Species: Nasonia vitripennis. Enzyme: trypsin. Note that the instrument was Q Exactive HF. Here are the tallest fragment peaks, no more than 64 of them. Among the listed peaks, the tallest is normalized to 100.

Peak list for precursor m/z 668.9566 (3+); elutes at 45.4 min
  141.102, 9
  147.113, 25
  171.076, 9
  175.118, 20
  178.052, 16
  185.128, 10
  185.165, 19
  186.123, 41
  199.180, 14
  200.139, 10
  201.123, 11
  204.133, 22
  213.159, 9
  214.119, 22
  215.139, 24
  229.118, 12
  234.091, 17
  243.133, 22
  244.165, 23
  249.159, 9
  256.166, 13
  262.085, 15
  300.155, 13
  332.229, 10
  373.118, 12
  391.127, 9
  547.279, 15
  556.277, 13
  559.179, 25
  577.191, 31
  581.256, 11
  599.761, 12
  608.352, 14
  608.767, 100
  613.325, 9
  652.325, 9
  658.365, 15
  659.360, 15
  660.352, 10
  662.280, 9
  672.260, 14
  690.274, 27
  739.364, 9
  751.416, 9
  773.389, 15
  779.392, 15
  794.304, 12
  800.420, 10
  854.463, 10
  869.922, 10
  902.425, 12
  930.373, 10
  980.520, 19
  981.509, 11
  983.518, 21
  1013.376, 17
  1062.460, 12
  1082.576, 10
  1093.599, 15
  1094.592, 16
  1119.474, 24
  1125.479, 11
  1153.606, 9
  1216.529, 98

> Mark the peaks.
y1 +K 147.113, y2 +G 204.133, y3 +K 332.229, y7 902.425, y8 +C[Carbamidomethyl] 1062.460, y9 +G 1119.474, y10 +P 1216.529, y10^2 608.767, b2 +C[Carbamidomethyl]T 262.085, b3 +E 391.127, b5 +AD 577.191, b6 +L 690.274, y2-H2O 186.123, y10-H2O^2 599.761, b3-H2O 373.118, b5-H2O 559.179, b6-H2O 672.260, a2 234.091, a6 662.280, int. LV-CO 185.165, int. DL-CO 201.123, int. LV 213.159, int. DL 229.118, int. ADL 300.155

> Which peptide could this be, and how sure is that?
C[Carbamidomethyl]TEADLVPGC[Carbamidomethyl]EDYYKGK - probable

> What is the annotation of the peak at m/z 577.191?
m/z 577.191 is due to b5, that is, the first 5 residues (CTEAD), charge 1+.

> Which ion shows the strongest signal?
m/z 608.767 = y10^2; the last 10 residues (PGCEDYYKGK), charge 2+.

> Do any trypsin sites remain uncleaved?
Missed cleavage count: 1; located after K15.

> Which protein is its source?
Chitin-binding type-2 domain-containing protein (100115255, A0A7M6UDL0), residues 221 to 237.